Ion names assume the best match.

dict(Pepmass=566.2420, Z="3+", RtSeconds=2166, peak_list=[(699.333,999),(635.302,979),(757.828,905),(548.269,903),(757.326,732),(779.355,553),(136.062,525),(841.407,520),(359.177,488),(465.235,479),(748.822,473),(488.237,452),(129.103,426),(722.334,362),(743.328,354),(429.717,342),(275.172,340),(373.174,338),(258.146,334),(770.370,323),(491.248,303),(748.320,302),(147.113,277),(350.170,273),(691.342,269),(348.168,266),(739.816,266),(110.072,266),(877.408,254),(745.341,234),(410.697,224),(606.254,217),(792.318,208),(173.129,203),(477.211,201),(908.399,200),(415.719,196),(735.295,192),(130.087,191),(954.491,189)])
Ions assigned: y(1) +K 147.113, y(2) +Q 275.172, y(4) +SE 491.248, y(5) +G 548.269, y(6) +S 635.302, y(7) +S 722.334, y(8) +G 779.355, y(9) +E 908.399, y(14)^2+ 792.318, y(1)-H2O 129.103, y(1)-NH3 130.087, y(2)-NH3 258.146, y(14)-H3PO4^2+ 743.328, b(6)-H3PO4 691.342, b(7)-H3PO4^2+ 410.697, b(8)-H3PO4 877.408, immonium H 110.072
Rank 1: LS(ph)LHEEEGSSGSEQK 99%
Molecular formula: C65H106N19O32P
Theoretical neutral mass: 1695.6989 Da
Precursor mass error: +3.1 ppm
Share of listed intensity explained: 41%
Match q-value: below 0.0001
Protein's organism: Homo sapiens
Order not fixed by the main ion series: S2-E6, S12-E13

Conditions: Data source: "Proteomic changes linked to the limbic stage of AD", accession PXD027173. The sample analysed here came from Homo sapiens. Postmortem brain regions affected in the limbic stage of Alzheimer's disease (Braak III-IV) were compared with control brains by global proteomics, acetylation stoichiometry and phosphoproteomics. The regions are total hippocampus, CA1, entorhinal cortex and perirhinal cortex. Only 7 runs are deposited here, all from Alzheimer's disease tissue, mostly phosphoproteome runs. Proteins were digested with trypsin. Spectra were recorded on Q Exactive HF using HCD fragmentation.